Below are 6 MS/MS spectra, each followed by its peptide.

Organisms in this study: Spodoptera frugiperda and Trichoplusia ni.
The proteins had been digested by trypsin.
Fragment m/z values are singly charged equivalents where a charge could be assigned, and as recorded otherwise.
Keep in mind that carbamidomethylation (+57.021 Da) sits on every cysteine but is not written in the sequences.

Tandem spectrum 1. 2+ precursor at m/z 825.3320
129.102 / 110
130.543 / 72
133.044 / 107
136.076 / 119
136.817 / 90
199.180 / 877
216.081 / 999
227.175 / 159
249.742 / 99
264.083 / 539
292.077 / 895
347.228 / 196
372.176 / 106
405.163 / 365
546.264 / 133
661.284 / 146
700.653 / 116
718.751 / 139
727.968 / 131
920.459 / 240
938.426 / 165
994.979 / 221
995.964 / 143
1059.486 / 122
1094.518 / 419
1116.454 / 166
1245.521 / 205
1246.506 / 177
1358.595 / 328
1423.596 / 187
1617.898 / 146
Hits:
1. CMIEEYYDNGNNK (90%)
PTMs: only the fixed ones | Taxon: Trichoplusia ni | Order taken from the database: C1-M2, E5-Y7, N9-K13
Assigned peaks:
292.077,b2
264.083,a2
405.163,b3
1358.595,y11
1245.521,y10
1116.454,y9
661.284,y6
546.264,y5
136.076,Imm-Y
129.102,y1-H2O
133.044,a1
372.176,internal-IEE

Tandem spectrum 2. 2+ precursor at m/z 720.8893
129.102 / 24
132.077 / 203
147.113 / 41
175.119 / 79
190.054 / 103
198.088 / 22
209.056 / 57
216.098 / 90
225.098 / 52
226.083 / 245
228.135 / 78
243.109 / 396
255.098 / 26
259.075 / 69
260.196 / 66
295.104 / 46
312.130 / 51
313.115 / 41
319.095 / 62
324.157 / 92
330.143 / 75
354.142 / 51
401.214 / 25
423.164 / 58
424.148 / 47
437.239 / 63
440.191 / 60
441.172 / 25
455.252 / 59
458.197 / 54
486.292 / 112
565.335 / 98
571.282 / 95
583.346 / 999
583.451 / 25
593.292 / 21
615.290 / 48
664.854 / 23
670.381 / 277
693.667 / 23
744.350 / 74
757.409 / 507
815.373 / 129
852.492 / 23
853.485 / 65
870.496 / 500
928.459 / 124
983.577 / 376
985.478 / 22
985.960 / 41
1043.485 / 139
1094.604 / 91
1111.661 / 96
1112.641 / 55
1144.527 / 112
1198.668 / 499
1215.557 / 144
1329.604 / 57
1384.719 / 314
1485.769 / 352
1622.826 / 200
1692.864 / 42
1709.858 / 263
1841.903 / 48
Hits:
1. NQSQLLSSPPELK (99%)
PTMs: none | Taxon: Trichoplusia ni | Order taken from the database: N1-Q2, P10-E11
Assigned peaks:
583.346,y5
757.409,y7
870.496,y8
1198.668,y11
243.109,b2
983.577,y9
670.381,y6
226.083,b2-NH3
486.292,y4
565.335,y5-H2O
571.282,b5
324.157,internal-PPE
1094.604,y10-NH3
216.098,internal-QS
330.143,b3
260.196,y2
437.239,internal-PPEL
440.191,b4-H2O
458.197,b4
225.098,b2-H2O
312.130,b3-H2O
313.115,b3-NH3
147.113,y1
441.172,b4-NH3
129.102,y1-H2O
198.088,internal-QS-H2O

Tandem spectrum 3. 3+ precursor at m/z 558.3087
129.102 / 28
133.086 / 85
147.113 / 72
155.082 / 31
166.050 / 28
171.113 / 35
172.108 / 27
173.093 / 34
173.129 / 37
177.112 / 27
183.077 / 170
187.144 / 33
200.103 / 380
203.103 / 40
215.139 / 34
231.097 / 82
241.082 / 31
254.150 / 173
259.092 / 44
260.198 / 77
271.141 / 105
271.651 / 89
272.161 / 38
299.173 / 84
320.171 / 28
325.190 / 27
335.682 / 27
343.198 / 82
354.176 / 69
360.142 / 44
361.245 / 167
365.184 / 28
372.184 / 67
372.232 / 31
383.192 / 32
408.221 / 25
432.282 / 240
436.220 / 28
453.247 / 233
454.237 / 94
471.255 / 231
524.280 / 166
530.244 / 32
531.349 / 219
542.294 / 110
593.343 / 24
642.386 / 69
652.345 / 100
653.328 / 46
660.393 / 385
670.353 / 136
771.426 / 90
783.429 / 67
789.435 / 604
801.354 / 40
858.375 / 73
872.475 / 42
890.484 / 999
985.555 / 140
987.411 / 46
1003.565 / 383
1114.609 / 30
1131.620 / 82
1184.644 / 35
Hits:
1. AQATVAQLTEEVATLK (99%)
PTMs: none | Taxon: Trichoplusia ni | Order taken from the database: A1-Q2
Assigned peaks:
890.484,y8
789.435,y7
660.393,y6
1003.565,y9
200.103,b2
432.282,y4
453.247,b5-H2O
471.255,b5
531.349,y5
254.150,internal-ATV-H2O
183.077,b2-NH3
361.245,y3
524.280,b6-H2O
985.555,y9-H2O
670.353,b7
542.294,b6
271.141,b3
652.345,b7-H2O
771.426,y7-H2O
299.173,internal-VAQ
1131.620,y10
343.198,internal-QLT
231.097,internal-TE
260.198,y2
147.113,y1
642.386,y6-H2O
354.176,b4-H2O
372.184,b4
783.429,b8
653.328,b7-NH3
259.092,internal-EE
360.142,internal-TEE
872.475,y8-H2O
203.103,internal-TE-CO
272.161,internal-ATV
1184.644,y11-H2O
171.113,internal-VA
215.139,internal-LT
173.093,internal-AT
187.144,internal-LT-CO
155.082,internal-AT-H2O
241.082,internal-EE-H2O
1114.609,y10-NH3
129.102,y1-H2O
325.190,internal-QLT-H2O
172.108,a2

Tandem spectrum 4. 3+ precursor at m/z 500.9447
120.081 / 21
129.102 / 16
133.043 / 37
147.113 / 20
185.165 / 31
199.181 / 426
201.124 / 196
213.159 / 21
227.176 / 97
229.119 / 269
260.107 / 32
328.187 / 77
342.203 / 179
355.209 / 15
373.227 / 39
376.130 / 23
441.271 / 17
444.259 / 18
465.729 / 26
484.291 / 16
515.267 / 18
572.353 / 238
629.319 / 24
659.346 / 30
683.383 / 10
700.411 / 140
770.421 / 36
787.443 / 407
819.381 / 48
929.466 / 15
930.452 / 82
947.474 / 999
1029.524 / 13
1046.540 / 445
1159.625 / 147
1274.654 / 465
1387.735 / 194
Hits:
1. LLDLVCSQAPTRK (99%)
PTMs: only the fixed ones | Taxon: Trichoplusia ni | Order taken from the database: A9-R12
Assigned peaks:
947.474,y8
1274.654,y11
1046.540,y9
199.181,a2
787.443,y7
229.119,internal-LD
572.353,y5
201.124,internal-LD-CO
1387.735,y12
342.203,b3
1159.625,y10
700.411,y6
227.176,b2
930.452,y8-NH3
328.187,internal-DLV
133.043,Imm-C(cam)
770.421,y7-NH3
260.107,internal-VC
185.165,internal-LV-CO
465.729,y8-NH3²⁺
629.319,y11-NH3²⁺
376.130,internal-CSQ
213.159,internal-LV
147.113,y1
515.267,y9-NH3²⁺
441.271,internal-LDLV
129.102,y1-H2O
484.291,y4-NH3
355.209,internal-PTR
1029.524,y9-NH3
683.383,y6-NH3

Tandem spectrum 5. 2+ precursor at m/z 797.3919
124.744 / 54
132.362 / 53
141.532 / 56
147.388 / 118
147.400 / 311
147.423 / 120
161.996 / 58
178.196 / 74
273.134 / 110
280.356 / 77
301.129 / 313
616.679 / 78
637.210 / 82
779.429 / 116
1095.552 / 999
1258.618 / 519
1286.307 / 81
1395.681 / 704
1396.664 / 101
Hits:
1. TPHYGSATPLHEGAR (90%)
PTMs: none | Taxon: Trichoplusia ni | Order taken from the database: T1-P2, G5-T8, P9-R15
Assigned peaks:
1095.552,y11
1395.681,y13
1258.618,y12
301.129,internal-HY
779.429,y7
273.134,internal-HY-CO

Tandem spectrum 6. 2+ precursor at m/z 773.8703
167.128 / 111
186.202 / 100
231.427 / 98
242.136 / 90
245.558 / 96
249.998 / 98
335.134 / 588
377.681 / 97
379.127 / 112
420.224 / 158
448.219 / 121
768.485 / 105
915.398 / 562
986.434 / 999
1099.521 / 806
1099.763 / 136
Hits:
1. YGNLLASCSYDRK (90%)
PTMs: only the fixed ones | Order taken from the database: Y1-N3, S7-K13
Assigned peaks:
986.434,y8
1099.521,y9
335.134,b3
915.398,y7
420.224,a4
448.219,b4